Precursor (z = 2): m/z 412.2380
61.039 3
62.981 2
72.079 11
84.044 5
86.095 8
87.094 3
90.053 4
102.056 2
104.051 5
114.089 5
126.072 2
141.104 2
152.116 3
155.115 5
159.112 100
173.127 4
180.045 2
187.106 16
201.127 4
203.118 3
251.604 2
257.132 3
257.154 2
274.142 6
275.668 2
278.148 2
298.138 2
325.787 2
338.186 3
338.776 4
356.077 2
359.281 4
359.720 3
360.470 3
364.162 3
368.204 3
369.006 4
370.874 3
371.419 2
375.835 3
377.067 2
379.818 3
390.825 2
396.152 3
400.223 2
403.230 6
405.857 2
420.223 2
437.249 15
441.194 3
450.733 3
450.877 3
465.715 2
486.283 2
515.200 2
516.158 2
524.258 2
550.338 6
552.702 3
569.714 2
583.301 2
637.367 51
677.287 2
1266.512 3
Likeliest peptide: SVSIVYR
Posterior probability: 0.75
Annotation:
- 338.186: y2 +YR
- 437.249: y3 +V
- 550.338: y4 +I
- 275.668: y4^2
- 637.367: y5 +S
- 187.106: b2 +SV
- 274.142: b3 +S
- 486.283: b5 +IV
- 420.223: y3-NH3
- 359.720: y6-H2O^2
- 159.112: a2
- 403.230: precursor-H2O^2
- 72.079: immonium V
- 86.095: immonium L/I

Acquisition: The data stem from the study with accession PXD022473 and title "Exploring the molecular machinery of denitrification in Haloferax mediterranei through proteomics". Sample source (organism): Haloferax mediterranei ATCC 33500. The sample: strain: R-4 (ATCC 33500); material: membrane fraction (detergent micelles); genotype: wild type; treatment: anaerobic with 50 mM nitrate (denitrifying); time: 6 days anaerobic incubation; medium: 20% salt water with 0.5% yeast extract; extract: Triton X-100 solubilised membrane proteins; method: reversed-phase peptide LC, positive ESI QTOF, Auto MS/MS. The protein sample was treated with trypsin for digestion. Peptides were fragmented with CID.